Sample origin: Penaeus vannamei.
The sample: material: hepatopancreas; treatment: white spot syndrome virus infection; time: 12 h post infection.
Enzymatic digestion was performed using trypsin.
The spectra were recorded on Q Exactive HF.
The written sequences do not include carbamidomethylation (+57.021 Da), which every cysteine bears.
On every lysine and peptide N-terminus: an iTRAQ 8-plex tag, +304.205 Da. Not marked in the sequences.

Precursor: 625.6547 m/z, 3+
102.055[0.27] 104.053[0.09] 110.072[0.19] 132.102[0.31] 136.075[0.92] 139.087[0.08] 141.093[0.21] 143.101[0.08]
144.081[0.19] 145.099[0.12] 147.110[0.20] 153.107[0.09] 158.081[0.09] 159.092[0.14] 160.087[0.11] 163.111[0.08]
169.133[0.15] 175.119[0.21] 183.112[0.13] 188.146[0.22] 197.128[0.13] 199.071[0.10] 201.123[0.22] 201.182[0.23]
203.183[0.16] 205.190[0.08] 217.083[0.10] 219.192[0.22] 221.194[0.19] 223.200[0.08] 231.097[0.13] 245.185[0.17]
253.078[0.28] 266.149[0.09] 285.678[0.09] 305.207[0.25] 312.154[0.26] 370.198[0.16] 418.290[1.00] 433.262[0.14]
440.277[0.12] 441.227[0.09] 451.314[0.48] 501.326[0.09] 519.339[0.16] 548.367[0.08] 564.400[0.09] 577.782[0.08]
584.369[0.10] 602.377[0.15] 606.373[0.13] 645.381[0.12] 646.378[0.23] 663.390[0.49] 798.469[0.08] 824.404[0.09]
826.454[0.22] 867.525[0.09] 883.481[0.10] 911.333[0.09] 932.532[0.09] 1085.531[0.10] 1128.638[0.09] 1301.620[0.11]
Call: LTSGYGSDSEVTELL
How sure: 99%
Mods: only the fixed ones | Chemical formula: C74[13C]7H131N18[15N]O31 | Precursor mass error: -2.2 ppm | Bonds covered: 10 of 14 | Taxon: Penaeus vannamei
Identified fragments:
| m/z | ion |
|---|---|
| 132.102 | y1 +L |
| 245.185 | y2 +L |
| 418.290 | b1 +L |
| 519.339 | b2 +T |
| 606.373 | b3 +S |
| 663.390 | b4 +G |
| 826.454 | b5 +Y |
| 883.481 | b6 +G |
| 1085.531 | b8 +SD |
| 1301.620 | b10 +SE |
| 501.326 | b2-H2O |
| 645.381 | b4-H2O |
| 102.055 | Imm-E |
| 136.075 | Imm-Y |